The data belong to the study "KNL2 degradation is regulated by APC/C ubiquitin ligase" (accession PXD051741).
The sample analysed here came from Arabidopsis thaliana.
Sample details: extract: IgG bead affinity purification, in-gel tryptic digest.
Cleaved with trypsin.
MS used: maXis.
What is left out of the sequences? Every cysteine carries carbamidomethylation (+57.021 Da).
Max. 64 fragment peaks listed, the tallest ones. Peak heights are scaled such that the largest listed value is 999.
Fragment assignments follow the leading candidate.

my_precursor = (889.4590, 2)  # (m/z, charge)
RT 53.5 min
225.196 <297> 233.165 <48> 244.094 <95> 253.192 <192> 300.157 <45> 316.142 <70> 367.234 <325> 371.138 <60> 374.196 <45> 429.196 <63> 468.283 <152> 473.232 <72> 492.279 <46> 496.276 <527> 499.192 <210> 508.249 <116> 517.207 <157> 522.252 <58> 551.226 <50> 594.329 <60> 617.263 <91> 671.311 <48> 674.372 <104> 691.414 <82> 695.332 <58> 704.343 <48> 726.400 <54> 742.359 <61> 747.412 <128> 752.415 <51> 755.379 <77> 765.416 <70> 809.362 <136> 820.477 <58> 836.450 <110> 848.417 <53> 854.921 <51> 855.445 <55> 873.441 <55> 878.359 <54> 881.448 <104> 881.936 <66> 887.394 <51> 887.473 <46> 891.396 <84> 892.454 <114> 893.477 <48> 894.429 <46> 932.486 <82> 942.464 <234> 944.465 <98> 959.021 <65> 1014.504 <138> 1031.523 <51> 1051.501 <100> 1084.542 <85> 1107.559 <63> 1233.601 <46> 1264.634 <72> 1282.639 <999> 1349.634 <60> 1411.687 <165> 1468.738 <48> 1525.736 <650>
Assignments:
y4	508.249
y5 +Y	671.311
y6 +A	742.359
y7 +L	855.445
y8 +S	942.464
y10 +AA	1084.542
y12 +PT	1282.639
y13 +E	1411.687
y14 +N	1525.736
b2 +[+26.0157]-II	253.192
b3 +N	367.234
b4 +E	496.276
b7 +PTA	765.416
b8 +A	836.450
y12-H2O	1264.634
b7-H2O	747.412
a2	225.196
a4	468.283
NE internal	244.094
What it could be:
#1 [+26.0157]-IINEPTAASLAYGFER	0.85
Modified residues: an acetaldehyde adduct on the N-terminus; Calculated monoisotopic mass: 1776.9046 Da; Bond coverage: 10 of 15; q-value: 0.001; Residues whose order the peaks leave open: I1-I2, P5-T6, G13-R16